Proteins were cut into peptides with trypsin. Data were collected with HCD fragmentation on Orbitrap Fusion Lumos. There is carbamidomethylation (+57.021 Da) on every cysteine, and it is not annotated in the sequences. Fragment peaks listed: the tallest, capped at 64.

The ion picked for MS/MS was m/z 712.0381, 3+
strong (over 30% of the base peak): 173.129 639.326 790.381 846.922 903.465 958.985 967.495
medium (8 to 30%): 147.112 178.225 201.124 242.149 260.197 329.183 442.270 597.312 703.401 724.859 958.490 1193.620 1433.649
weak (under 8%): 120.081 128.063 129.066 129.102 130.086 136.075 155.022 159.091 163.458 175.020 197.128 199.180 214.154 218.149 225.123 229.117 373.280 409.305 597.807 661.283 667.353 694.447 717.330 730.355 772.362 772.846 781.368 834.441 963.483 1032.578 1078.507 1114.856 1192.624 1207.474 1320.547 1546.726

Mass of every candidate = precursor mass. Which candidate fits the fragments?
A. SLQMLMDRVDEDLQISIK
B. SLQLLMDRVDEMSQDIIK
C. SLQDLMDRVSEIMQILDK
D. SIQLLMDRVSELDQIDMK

B fits best. How many b and y ions does each candidate match? 9 for A, 16 for B, 5 for C and 11 for D.

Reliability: 0.99
Matched peaks:
- y_15^2, 903.465
- y_14^2, 846.922
- y_16^2, 967.495
- a_2, 173.129
- y_13^2, 790.381
- y_16-NH3^2, 958.985
- b_2, 201.124
- b_3, 329.183
- y_12^2, 724.859
- b_4, 442.270
- y_2, 260.197
- y_6, 703.401
- y_1, 147.112
- y_16-H2O^2, 958.490
- LQ internal, 242.149
- y_3, 373.280
- y_7, 834.441
- y_9, 1078.507
- y_8, 963.483
- y_13-H2O^2, 781.368
- y_11^2, 667.353
- LQ-CO internal, 214.154
- y_1-NH3, 130.086
- y_1-H2O, 129.102
- DI internal, 229.117